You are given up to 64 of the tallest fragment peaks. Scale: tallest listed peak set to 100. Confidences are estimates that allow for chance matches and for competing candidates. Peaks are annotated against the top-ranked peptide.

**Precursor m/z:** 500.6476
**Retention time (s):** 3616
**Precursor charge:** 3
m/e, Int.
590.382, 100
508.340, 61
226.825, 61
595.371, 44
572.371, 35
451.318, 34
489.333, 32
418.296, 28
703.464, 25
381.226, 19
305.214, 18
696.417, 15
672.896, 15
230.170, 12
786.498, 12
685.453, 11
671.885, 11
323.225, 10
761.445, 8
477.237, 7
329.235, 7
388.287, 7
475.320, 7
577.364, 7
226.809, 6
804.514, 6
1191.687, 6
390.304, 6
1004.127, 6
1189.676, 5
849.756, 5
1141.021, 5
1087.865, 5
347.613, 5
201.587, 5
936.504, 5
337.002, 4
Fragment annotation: 451.32: y1+, 508.34: y2+, 595.37: y3+, 696.42: y4+, 418.30: b1+, 489.33: b2+, 590.38: b3+, 703.46: b4+, 804.51: b5+, 577.36: y3-H2O+, 572.37: b3-H2O+, 685.45: b4-H2O+, 786.50: b5-H2O+, 390.30: a1+, 305.21: intact tag
Assignment: (tmtpro)-LATITTSGK(tmtpro) (prob. 99%)
Chemical formula: C54[13C]14H120N12[15N]4O20; Precursor mass error: -0.4 ppm; Matched intensity: 66%; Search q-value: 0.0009; Protein: Cell wall surface anchor family protein (Bd2133, Q6ML84); Residues: 334-342; Neutral mass: 1498.921 Da

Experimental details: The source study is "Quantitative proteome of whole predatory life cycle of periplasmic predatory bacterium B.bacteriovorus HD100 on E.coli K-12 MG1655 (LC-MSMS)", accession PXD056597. This sample is of Bdellovibrio bacteriovorus HD100 origin. Cell pellets boiled in SDS/DTT, SP3 cleanup, trypsin digestion, TMTpro 18-plex labelling with pooled reference, high-pH reversed-phase prefractionation into 9 pools, nano-LC C18 DDA on Orbitrap with HCD. Conditions of this sample: strain: HD100 and K-12 MG1655; material: cell pellet; genotype: wild type; medium: Ca/HEPES buffer. Digestion was done with trypsin. The mass spectrometer used for acquisition was Orbitrap Fusion Lumos.